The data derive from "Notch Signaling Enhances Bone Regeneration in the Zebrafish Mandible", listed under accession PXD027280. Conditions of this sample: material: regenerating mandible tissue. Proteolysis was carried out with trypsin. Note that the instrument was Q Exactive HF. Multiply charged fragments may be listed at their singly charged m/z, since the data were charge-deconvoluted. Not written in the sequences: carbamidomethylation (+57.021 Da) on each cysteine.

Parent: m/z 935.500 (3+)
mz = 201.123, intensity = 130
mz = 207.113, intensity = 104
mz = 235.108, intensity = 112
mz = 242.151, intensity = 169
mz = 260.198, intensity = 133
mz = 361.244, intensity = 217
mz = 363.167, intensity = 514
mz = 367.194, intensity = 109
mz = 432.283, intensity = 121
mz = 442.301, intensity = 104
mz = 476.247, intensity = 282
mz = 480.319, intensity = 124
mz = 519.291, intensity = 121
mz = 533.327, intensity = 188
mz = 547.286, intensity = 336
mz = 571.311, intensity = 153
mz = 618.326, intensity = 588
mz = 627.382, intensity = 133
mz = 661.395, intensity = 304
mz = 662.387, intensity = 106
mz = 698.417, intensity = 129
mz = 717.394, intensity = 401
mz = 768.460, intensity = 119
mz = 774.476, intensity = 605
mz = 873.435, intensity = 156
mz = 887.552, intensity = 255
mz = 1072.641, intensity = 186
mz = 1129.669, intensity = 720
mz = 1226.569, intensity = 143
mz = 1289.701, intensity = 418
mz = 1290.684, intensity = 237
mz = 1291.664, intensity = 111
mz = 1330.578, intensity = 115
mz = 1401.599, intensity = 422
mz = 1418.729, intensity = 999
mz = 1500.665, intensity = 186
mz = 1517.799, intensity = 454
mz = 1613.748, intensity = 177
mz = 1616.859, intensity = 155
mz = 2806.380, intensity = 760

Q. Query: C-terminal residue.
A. That is lysine (K).

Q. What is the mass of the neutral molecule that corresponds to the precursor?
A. 2803.478 Da, from (m/z − 1.00728) × 3.

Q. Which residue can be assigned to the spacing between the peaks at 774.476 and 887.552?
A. The residue mass of leucine or isoleucine (L/I) is 113.084, which matches the gap of 113.076.

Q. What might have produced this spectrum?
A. AYQLAAVSSPSLVVECGGQIIQTATIK - secure, 99%

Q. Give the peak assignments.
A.
y13 1418.729
y11 1129.669
y7 774.476
b6 618.326
b3 363.167
y14 1517.799
y12 1289.701
b7 717.394
b5 547.286
y6 661.395
b4 476.247
y8 887.552
y3 361.244
y5 533.327
y10 1072.641
int. QL 242.151
b9-H2O 873.435
y15 1616.859
y2 260.198
int. SL 201.123
y4 432.283
a5 519.291
b2 235.108
a2 207.113

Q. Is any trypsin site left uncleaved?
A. It has none.

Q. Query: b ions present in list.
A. b2, b3, b4, b5, b6 and b7.

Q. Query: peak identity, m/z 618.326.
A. The ion b6 accounts for m/z 618.326: the first 6 residues (AYQLAA), charge 1+.